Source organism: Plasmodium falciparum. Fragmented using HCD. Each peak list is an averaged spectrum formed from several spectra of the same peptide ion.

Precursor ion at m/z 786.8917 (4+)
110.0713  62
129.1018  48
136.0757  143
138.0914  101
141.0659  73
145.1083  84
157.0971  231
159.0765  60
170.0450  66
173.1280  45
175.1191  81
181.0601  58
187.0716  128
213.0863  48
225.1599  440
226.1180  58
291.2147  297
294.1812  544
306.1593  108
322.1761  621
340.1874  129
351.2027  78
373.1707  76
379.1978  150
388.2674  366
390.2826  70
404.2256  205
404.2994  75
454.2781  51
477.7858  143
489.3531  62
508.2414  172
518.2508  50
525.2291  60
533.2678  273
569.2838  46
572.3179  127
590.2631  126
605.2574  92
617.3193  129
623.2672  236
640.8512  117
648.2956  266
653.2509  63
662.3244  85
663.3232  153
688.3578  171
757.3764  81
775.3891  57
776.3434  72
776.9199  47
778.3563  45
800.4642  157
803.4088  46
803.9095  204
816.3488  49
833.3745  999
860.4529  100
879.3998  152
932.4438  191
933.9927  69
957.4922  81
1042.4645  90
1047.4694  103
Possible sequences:
* [+144.1021]-GYGFIK[+144.1021]PNDGGPDIFVHYTDIC[+57.0215]QSR - 99%
Mods: an iTRAQ 4-plex tag on the N-terminus, an iTRAQ 4-plex tag on K6 and carbamidomethylation on C22 | Explained intensity: 18%
Peak identities: 110.07: H immonium, 136.08: Y immonium, 145.11: intact tag, 175.12: y1, 477.79: b6^2, 569.28: b4, 590.26: y9^2, 640.85: b9^2, 663.32: y5, 778.36: y6, 803.91: b13^2, 860.45: b14^2, 879.40: y7, 933.99: b15^2, 1042.46: y8, 1047.47: y18^2